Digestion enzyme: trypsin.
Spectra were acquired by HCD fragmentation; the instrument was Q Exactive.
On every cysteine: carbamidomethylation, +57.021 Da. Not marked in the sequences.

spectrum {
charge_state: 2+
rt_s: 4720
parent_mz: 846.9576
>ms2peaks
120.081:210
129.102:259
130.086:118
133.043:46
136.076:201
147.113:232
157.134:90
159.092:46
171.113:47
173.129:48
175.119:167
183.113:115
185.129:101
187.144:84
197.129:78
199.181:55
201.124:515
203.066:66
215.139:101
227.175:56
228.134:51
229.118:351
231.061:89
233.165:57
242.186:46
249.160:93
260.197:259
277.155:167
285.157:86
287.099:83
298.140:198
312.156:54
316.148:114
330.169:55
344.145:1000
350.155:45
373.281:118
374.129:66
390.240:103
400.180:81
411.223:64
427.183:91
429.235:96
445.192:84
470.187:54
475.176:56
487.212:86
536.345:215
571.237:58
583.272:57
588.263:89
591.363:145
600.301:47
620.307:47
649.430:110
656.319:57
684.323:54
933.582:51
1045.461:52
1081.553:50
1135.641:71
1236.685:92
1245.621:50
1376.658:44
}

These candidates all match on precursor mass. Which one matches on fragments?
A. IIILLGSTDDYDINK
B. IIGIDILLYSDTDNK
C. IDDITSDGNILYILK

It is C, IDDITSDGNILYILK. Count the b and y ions that match: 2 for A, 2 for B and 10 for C.

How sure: 99%
Assigned peaks: y1-H2O 129.102; y1-NH3 130.086; Imm-Y 136.076; y1 147.113; internal-IT-CO 187.144; internal-IT-H2O 197.129; internal-IL-CO 199.181; a2 201.124; internal-SD 203.066; internal-IT 215.139; internal-IL 227.175; internal-NI 228.134; b2 229.118; internal-DD 231.061; y2-H2O 242.186; internal-LY-CO 249.160; y2 260.197; internal-LY 277.155; internal-GNI 285.157; internal-DGN 287.099; internal-DIT-H2O 312.156; a3 316.148; internal-DIT 330.169; b3 344.145; y3 373.281; internal-SDGN 374.129; internal-ILY 390.240; internal-DGNI 400.180; internal-DDIT 445.192; y4 536.345; y5 649.430; y8 933.582; y10 1135.641; y11 1236.685